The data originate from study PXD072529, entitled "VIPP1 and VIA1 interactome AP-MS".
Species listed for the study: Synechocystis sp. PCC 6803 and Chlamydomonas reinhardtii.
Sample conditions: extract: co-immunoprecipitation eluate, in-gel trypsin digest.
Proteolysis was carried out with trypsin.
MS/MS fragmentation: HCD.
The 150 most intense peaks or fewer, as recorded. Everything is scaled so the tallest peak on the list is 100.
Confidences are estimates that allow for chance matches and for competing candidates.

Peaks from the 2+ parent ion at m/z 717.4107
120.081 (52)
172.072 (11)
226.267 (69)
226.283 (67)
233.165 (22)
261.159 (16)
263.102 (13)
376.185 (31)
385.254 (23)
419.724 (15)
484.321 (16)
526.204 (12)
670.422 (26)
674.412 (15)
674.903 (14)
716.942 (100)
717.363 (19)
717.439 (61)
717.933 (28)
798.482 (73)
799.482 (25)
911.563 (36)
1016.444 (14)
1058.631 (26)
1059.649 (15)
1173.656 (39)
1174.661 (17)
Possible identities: {"FIDFLQSVVPIR": "99%"}
Modified residues: none
Molecular formula: C69H108N16O17
Monoisotopic mass: 1432.8078 Da
Error: -0.7 ppm
Bonds covered: 7 of 11
Source protein: 60S ribosomal export protein NMD3 (CHLRE_15g640250v5, A0A2K3CWM0)
Location: 211-222
Neutral mass: 1432.807 Da
Stretches of unproven order: F1-I2, S7-V8, P10-R12
Assigned peaks:
m/z 385.25: y3
m/z 484.32: y4
m/z 670.42: y6
m/z 798.48: y7
m/z 911.56: y8
m/z 1058.63: y9
m/z 1173.66: y10
m/z 261.16: b2
m/z 376.19: b3
m/z 233.17: a2
m/z 263.10: int(DF)
m/z 120.08: immonium F
m/z 799.48: y7+i
m/z 1174.66: y10+i